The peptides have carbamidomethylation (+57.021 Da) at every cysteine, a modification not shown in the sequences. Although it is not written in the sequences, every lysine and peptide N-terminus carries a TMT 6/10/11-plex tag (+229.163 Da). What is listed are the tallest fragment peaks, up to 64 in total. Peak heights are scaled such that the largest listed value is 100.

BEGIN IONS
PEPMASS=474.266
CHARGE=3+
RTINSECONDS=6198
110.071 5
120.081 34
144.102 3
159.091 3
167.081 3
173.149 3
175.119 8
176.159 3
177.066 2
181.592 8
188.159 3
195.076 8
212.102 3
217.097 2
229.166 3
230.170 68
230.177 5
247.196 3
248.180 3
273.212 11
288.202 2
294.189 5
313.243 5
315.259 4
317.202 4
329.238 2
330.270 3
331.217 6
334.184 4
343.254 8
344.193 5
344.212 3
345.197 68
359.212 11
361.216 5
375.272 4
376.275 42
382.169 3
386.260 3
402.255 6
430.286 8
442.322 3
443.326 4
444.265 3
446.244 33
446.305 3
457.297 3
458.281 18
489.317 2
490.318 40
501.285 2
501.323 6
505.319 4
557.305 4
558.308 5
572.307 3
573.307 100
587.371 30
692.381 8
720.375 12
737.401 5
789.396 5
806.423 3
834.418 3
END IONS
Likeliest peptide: DLDFNPNK
Match confidence: 0.99
Calculated mass: 1419.7764 Da
Intensity explained: 65%
Cleavages seen: 7 of 7
Measured neutral mass: 1419.776 Da
Order not fixed by the main ion series: none
Fragment matches:
| m/z | ion |
|---|---|
| 573.307 | b3 |
| 345.197 | b1 |
| 230.170 | intact tag |
| 376.275 | y1 |
| 490.318 | y2 |
| 120.081 | F immonium |
| 587.371 | y3 |
| 458.281 | b2 |
| 720.375 | b4 |
| 430.286 | a2 |
| 692.381 | a4 |
| 294.189 | y3^2 |
| 317.202 | a1 |
| 806.423 | a5 |
| 212.102 | internal NP |
| 834.418 | b5 |

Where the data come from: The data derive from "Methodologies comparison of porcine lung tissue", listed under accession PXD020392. Species of origin: Sus scrofa domesticus. The study compares lung proteomes of control pigs and pigs that breathed hydrogen sulfide, using this as a test case for MS2, SPS-MS3 and real-time-search MS3 acquisition of TMT-labelled peptides. All conditions are pooled in one TMT 11-plex, so each run holds a mix of control and H2S samples and differs only in acquisition method. The sample: material: lung tissue; tmt mix: control and hydrogen sulfide inhalation lung samples; fraction: fraction 4. Digestion: trypsin. For these measurements the instrument was Orbitrap Fusion Lumos and fragmentation was done by HCD.